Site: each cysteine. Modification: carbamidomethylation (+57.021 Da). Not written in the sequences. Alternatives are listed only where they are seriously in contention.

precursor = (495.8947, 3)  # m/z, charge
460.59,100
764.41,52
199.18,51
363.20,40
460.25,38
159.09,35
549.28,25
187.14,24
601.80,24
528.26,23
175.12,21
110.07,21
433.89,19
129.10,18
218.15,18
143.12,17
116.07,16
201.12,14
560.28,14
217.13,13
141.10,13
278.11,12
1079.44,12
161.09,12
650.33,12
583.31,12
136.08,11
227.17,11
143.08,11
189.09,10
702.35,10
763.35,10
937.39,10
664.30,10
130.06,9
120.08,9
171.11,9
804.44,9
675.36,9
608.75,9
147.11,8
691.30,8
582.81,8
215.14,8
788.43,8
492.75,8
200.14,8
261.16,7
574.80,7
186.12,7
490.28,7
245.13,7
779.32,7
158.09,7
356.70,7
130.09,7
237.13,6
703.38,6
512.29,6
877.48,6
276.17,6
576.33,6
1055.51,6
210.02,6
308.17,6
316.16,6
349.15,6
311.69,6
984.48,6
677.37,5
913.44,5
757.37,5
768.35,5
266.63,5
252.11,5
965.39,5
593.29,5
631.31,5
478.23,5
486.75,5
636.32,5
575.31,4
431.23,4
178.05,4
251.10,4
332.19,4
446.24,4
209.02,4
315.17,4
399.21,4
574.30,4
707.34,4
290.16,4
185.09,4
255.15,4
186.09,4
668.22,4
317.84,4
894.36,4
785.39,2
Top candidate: VAVHNADDDWSTR 0.99
Chemical formula: C62H92N20O23 | Monoisotopic mass: 1484.6644 Da | Error: -1.4 ppm | Source protein: UDP-N-acetylmuramoylalanine--D-glutamate ligase (murD, A0A9R0P231) | Location: 209-221 | Species: Amycolatopsis mediterranei | Observed mass: 1484.662 Da
Annotated peaks:
110.07  imm H
143.12  a2
158.09  y1-NH3
159.09  imm W
171.11  b2
175.12  y1
266.63  y4-NH3 2+
276.17  y2
308.17  AVH internal
363.20  y3
549.28  y4
574.30  b6-H2O
608.75  y10 2+
664.30  y5
707.34  b7
779.32  y6
894.36  y7
937.39  b9
965.39  y8
1079.44  y9

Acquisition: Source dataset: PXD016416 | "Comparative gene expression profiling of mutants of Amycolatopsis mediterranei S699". The sample is from Amycolatopsis mediterranei S699. Proteome profiling compares wild type Amycolatopsis mediterranei S699 with the mutant DCO#34, which produces 24-desmethylrifamycin B, at 42 h and 96 h of growth to study how rifamycin and its analog are made. A strain that does not produce the analog serves as negative control. Sample conditions: material: cells. The protease here was trypsin. The data come from Q Exactive.